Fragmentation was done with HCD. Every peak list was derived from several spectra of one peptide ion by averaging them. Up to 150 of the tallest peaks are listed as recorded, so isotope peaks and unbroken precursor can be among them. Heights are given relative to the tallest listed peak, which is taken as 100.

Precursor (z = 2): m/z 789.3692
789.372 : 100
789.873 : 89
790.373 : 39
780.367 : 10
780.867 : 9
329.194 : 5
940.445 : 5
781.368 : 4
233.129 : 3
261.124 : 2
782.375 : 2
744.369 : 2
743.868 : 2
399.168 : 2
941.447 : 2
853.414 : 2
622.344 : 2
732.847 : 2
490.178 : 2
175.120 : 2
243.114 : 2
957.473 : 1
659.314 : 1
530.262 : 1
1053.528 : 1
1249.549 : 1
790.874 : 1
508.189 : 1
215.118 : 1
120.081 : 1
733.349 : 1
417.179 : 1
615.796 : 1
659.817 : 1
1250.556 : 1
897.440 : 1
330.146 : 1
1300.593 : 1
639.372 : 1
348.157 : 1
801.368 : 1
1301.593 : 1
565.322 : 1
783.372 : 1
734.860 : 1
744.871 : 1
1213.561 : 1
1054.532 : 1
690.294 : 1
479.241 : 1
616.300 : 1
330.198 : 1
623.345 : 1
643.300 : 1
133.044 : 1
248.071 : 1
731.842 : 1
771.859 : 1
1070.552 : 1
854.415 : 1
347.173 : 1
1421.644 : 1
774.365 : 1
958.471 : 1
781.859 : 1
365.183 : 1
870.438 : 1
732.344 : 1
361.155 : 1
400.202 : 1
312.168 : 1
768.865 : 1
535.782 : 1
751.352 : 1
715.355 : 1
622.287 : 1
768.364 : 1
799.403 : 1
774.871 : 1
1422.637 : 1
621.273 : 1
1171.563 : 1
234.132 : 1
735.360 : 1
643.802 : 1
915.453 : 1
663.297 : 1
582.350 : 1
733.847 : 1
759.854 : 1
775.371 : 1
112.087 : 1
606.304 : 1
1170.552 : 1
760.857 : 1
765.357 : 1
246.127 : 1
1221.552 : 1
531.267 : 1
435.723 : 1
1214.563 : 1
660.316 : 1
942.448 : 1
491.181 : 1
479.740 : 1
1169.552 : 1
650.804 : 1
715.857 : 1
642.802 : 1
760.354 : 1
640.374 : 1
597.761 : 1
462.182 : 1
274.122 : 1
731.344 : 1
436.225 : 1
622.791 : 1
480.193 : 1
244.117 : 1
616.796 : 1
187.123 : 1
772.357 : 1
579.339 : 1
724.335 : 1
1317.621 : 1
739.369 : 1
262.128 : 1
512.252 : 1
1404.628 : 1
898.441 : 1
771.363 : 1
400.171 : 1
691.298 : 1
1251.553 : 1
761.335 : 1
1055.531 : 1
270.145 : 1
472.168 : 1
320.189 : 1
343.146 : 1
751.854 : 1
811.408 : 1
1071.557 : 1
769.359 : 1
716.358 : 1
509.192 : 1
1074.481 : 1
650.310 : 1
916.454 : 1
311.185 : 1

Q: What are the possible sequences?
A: [Acetyl]-AFSC[Carbamidomethyl]ISAC[Carbamidomethyl]GPRPGR 99%

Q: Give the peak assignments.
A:
y1: 175.12
y3: 329.19
y5: 582.35
y6: 639.37
y7: 799.40
y7++: 400.20
y8: 870.44
y8++: 435.72
y9: 957.47
y9++: 479.24
y10: 1070.55
y10++: 535.78
y11++: 615.80
y12: 1317.62
y12++: 659.31
y13++: 732.85
b2: 261.12
b3: 348.16
b4: 508.19
b5: 621.27
b11: 1249.55
y3-H2O: 311.19
y3-NH3: 312.17
y5-NH3: 565.32
y6-NH3: 622.34
y8-NH3: 853.41
y9-NH3: 940.45
y10-NH3: 1053.53
y11-NH3: 1213.56
y12-NH3: 1300.59
y12-H2O++: 650.31
y12-NH3++: 650.80
y13-NH3++: 724.34
b2-H2O: 243.11
b3-H2O: 330.15
b4-H2O: 490.18
b6-H2O: 690.29
b7-H2O: 761.34
a2: 233.13
a4: 480.19
a11: 1221.55
parent-H2O++: 780.37
parent++: 789.37
int C[Carbamidomethyl]I-CO: 246.13
int SC[Carbamidomethyl]: 248.07
int C[Carbamidomethyl]I: 274.12
int SC[Carbamidomethyl]I-H2O: 343.15
int SC[Carbamidomethyl]I: 361.16
imm(R-NH3): 112.09
imm(F): 120.08
imm(C(cam)): 133.04
a2 isotope: 234.13
b2-H2O isotope: 244.12
b2 isotope: 262.13
y3 isotope: 330.20
y8++ isotope: 436.23
y9++ isotope: 479.74
b4-H2O isotope: 491.18
b4 isotope: 509.19
y11++ isotope: 616.30
y11++ 2nd isotope: 616.80
y6-NH3 isotope: 623.35
y6 isotope: 640.37
y12++ isotope: 659.82
y12++ 2nd isotope: 660.32
b6-H2O isotope: 691.30
y13++ isotope: 733.35
y13++ 2nd isotope: 733.85
parent-H2O++ isotope: 780.87
parent-H2O++ 2nd isotope: 781.37
parent-H2O++ 3rd isotope: 781.86
parent++ isotope: 789.87
parent++ 2nd isotope: 790.37
parent++ 3rd isotope: 790.87
y8-NH3 isotope: 854.42
y9-NH3 isotope: 941.45
y9-NH3 2nd isotope: 942.45
y9 isotope: 958.47
y10-NH3 isotope: 1054.53
y10-NH3 2nd isotope: 1055.53
y10 isotope: 1071.56
y11-NH3 isotope: 1214.56
b11 isotope: 1250.56
b11 2nd isotope: 1251.55
y12-NH3 isotope: 1301.59

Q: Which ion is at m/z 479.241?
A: m/z 479.241 = y9++; the last 9 residues (SACGPRPGR), charge 2+.